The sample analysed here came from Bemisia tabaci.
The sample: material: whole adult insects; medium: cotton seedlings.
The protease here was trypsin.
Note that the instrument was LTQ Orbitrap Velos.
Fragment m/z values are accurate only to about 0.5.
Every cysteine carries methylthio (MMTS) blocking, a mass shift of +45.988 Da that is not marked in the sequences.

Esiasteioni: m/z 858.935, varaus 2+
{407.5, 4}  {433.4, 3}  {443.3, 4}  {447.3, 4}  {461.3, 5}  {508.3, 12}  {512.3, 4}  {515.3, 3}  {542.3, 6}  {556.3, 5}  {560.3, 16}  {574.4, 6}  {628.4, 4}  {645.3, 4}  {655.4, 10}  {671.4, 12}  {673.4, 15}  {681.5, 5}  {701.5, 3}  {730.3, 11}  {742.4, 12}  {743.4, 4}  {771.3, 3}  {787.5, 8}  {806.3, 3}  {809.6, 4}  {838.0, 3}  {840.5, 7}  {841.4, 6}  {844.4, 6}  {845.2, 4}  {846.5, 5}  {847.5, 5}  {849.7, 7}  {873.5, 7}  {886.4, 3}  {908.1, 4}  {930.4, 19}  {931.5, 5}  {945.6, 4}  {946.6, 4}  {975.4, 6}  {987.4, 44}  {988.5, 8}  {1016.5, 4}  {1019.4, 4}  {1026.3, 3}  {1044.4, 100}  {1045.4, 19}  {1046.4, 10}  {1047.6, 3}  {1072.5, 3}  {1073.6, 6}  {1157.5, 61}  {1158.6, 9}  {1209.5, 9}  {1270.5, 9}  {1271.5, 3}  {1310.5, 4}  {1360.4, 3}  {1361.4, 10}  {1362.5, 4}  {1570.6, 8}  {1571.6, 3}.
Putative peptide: VSEMIIGGGMAYTFLK
Confidence: 99%
Alternative assignments: n/a
Molecular formula: C78H125N17O22S2
Explained intensity: 74%
Bond coverage: 12 of 15
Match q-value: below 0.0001
Marked peaks: 508.3 y4; 671.4 y5; 742.4 y6; 873.5 y7; 930.4 y8; 987.4 y9; 1044.4 y10; 1157.5 y11; 1270.5 y12; 701.5 y13^2; 447.3 b4; 560.3 b5; 673.4 b6; 730.3 b7; 787.5 b8; 844.4 b9; 975.4 b10; 1209.5 b12; 1310.5 b13; 1570.6 b15; 542.3 b5-H2O; 655.4 b6-H2O; 645.3 a6; 743.4 y6 iso1; 931.5 y8 iso1; 988.5 y9 iso1; 1045.4 y10 iso1; 1158.6 y11 iso1; 1271.5 y12 iso1; 1571.6 b15 iso1